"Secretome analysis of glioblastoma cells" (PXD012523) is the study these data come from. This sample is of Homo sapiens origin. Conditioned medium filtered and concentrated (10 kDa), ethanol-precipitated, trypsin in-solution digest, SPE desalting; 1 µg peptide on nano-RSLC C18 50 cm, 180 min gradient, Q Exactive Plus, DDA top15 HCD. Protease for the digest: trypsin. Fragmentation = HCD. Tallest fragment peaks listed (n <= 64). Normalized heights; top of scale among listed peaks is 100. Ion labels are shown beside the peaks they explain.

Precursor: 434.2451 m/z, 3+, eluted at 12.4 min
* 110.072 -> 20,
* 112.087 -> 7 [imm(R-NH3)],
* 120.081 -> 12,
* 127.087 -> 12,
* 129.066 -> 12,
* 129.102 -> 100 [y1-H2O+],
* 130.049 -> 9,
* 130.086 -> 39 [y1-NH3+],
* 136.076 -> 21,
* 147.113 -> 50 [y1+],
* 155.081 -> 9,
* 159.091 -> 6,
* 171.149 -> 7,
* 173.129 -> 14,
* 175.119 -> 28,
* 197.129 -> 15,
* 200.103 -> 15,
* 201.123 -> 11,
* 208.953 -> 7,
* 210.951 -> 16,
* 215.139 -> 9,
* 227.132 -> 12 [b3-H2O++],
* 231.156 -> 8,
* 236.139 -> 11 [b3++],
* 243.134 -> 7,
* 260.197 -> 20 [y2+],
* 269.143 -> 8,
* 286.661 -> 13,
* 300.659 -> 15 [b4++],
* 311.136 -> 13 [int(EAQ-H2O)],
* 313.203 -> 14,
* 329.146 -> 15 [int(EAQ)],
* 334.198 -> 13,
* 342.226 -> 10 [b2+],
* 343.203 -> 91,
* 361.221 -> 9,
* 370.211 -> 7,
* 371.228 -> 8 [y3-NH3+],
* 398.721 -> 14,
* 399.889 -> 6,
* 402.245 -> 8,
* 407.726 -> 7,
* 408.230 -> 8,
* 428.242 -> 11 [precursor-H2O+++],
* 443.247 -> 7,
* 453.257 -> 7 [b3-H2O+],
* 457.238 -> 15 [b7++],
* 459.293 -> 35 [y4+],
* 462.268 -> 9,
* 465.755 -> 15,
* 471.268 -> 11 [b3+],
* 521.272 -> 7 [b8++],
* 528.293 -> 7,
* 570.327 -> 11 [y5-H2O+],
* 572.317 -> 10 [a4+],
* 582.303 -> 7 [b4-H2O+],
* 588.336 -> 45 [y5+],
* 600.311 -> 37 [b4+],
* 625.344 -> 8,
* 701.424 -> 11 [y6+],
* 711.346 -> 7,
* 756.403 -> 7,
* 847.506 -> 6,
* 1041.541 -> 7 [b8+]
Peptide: [Carbamidomethyl]-RKEEIEAQIK
Probability: 0.70
Competing matches: anything else [0.30]